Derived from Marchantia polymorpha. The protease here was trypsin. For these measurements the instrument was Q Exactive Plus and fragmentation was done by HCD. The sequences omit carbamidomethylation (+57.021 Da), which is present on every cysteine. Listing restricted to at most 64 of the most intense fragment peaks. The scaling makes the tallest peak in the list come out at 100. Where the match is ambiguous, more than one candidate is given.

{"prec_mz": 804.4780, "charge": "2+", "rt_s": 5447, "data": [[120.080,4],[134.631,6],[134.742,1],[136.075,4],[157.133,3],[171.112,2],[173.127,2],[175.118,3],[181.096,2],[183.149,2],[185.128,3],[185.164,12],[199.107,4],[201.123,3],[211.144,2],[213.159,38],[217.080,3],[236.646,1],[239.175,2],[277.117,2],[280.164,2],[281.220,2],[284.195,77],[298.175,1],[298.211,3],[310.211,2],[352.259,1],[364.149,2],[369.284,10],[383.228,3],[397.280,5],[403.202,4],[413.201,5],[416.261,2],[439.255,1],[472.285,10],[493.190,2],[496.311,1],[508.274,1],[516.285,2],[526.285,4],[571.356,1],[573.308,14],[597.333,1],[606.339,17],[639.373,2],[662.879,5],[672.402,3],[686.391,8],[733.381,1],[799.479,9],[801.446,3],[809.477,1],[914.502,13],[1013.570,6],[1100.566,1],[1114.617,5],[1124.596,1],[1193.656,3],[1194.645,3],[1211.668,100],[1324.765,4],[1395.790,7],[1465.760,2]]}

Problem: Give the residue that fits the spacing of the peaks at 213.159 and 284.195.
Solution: The step is 71.036; alanine (A) has residue mass 71.037 and matches it.

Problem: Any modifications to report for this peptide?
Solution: No, nothing to report.

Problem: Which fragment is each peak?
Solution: {"175.12": "y(1)", "403.20": "y(3)", "516.29": "y(4)", "573.31": "y(5)", "686.39": "y(6)", "799.48": "y(7)", "914.50": "y(8)", "1013.57": "y(9)", "1114.62": "y(10)", "1211.67": "y(11)", "606.34": "y(11)²⁺", "662.88": "y(12)²⁺", "1395.79": "y(13)", "213.16": "b(2)", "284.20": "b(3)", "397.28": "b(4)", "809.48": "b(8)", "1193.66": "y(11)-H2O", "1194.65": "y(11)-NH3", "597.33": "y(11)-H2O²⁺", "185.16": "a(2)", "369.28": "a(4)", "157.13": "internal LA-CO", "171.11": "internal IG", "173.13": "internal TV-CO", "181.10": "internal PT-H2O", "183.15": "internal LP-CO", "185.13": "internal LA", "199.11": "internal PT", "201.12": "internal TV", "211.14": "internal LP", "280.16": "internal PTV-H2O", "298.18": "internal PTV", "298.21": "internal LAL", "383.23": "internal ALPT", "413.20": "internal PTVD", "526.29": "internal PTVDL"}

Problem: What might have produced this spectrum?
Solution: VLALPTVDLIGINNR, 99%

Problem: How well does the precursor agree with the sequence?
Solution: Calculated m/z: 804.4776; error: +0.5 ppm.

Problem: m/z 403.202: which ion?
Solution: The peak at m/z 403.202 is y(3): the last 3 residues (NNR), charge 1+.

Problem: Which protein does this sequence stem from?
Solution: indole-3-glycerol-phosphate synthase (Mp_3g00950, A0AAF6AW30), residues 322 to 336 (other genes whose proteins hold it: 1).

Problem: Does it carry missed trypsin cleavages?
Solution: Missed sites: 0.